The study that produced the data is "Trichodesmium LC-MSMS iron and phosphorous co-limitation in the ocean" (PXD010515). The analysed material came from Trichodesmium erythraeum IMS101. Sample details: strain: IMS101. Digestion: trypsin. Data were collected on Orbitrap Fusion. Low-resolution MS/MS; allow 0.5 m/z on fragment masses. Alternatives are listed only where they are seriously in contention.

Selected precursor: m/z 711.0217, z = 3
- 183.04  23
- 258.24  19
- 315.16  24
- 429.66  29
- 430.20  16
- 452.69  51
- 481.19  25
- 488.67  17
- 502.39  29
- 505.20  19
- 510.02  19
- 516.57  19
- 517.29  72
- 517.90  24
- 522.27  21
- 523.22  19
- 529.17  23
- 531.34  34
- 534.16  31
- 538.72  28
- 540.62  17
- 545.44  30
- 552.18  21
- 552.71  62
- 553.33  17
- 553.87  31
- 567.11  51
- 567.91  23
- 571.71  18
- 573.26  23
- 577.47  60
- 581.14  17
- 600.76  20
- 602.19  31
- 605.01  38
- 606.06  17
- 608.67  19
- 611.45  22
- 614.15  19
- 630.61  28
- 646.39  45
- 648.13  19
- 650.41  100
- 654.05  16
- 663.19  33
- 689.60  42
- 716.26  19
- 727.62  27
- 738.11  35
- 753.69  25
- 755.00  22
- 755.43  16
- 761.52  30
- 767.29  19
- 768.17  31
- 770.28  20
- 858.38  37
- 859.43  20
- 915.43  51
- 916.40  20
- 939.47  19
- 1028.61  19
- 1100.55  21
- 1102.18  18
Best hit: KADTHDVHGAALGPDEVAATR, probability 0.99
Modified residues: none; Calculated monoisotopic mass: 2130.0454 Da; Intensity explained: 29%; Bonds covered: 10 of 20; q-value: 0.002; Source protein: Transketolase (Tery_0450, Q119B5); Protein's organism: Trichodesmium erythraeum; Observed mass: 2130.043 Da; Termini: one end was not made by the enzyme; Order taken from the database: K1-D3, T4-V7, V17-R21
Fragment annotation: b3 (315.16); y8++ (429.66); b8++ (452.69); b9++ (481.19); y5 (517.29); b11++ (552.71); b12++ (608.67); y6 (646.39); y7 (761.52); b7 (767.29); y8 (858.38); y8 isotope (859.43); y9 (915.43); y9 isotope (916.40); y10 (1028.61)